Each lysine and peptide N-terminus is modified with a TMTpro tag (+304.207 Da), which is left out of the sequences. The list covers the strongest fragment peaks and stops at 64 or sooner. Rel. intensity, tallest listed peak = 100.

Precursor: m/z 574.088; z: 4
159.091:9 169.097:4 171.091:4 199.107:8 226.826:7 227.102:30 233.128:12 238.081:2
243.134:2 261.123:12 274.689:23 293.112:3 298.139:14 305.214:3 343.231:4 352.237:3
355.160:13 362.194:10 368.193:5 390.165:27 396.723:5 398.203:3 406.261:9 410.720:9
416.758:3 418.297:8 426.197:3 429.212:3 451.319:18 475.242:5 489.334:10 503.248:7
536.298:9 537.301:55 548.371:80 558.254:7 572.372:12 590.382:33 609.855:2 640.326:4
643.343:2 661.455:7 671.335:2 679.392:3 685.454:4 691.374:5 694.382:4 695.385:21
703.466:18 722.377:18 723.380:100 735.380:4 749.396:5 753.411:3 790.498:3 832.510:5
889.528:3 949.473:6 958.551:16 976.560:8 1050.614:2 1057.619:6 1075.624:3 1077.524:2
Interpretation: LATIEGSVPAPYELPK [very high]
Modified residues: only the fixed ones
Monoisotopic mass: 2292.3226 Da
Matched intensity: 43%
Backbone bonds with an ion: 13 of 15
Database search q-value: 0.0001
From protein: Putative oligopeptide transport system ATP-binding protein (appD, Q6ML33)
Organism: Bdellovibrio bacteriovorus
Interpreted peaks: {"y2²⁺": 274.689, "whole tag": 305.214, "internal-PYE": 390.165, "b1": 418.297, "internal-PAPY": 429.212, "y1": 451.319, "b2": 489.334, "internal-PYEL": 503.248, "y2": 548.371, "internal-PAPYE": 558.254, "b3-H2O": 572.372, "b3": 590.382, "y8²⁺": 609.855, "y3": 661.455, "internal-PAPYEL": 671.335, "b4-H2O": 685.454, "b4": 703.466, "y4": 790.498, "b5": 832.510, "b6": 889.528, "b7-H2O": 958.551, "b7": 976.560, "y6": 1050.614, "b8-H2O": 1057.619, "b8": 1075.624}

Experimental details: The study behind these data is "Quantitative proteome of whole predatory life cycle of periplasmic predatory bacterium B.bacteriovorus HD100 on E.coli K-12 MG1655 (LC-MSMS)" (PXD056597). Species: Bdellovibrio bacteriovorus HD100. The sample: strain: HD100 and K-12 MG1655; material: cell pellet; genotype: wild type; medium: Ca/HEPES buffer. Protease used: trypsin. Acquired on Orbitrap Fusion Lumos.